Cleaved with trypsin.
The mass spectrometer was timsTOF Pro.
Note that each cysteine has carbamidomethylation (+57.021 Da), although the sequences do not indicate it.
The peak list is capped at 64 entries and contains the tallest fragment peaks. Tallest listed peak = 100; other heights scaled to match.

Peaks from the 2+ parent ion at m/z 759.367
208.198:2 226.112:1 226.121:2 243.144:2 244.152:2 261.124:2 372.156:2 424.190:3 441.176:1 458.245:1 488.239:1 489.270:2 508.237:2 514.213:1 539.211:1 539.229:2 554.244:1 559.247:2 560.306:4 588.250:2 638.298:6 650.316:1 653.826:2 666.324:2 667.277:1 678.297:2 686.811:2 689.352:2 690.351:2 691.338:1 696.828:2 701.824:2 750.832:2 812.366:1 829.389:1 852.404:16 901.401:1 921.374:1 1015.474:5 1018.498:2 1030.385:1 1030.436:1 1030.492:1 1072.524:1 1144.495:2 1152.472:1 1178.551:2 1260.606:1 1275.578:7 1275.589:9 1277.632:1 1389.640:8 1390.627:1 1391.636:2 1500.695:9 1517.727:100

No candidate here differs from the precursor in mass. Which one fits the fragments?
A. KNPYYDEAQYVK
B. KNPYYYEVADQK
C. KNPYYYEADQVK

The answer is KNPYYYEADQVK, option C. Count of matched b and y ions: 9 for A, 12 for B and 14 for C.

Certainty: 99%
Peak identities: 489.270 = y4; 560.306 = y5 +A; 689.352 = y6 +E; 852.404 = y7 +Y; 1015.474 = y8 +Y; 508.237 = y8++; 1178.551 = y9 +Y; 1275.589 = y10 +P; 638.298 = y10++; 1389.640 = y11 +N; 243.144 = b2 +KN; 666.324 = b5 +PYY; 829.389 = b6 +Y; 1144.495 = b9 +EAD; 686.811 = y11-NH3++; 226.121 = b2-NH3; 812.366 = b6-NH3; 1517.727 = prec; 424.190 = internal-PYY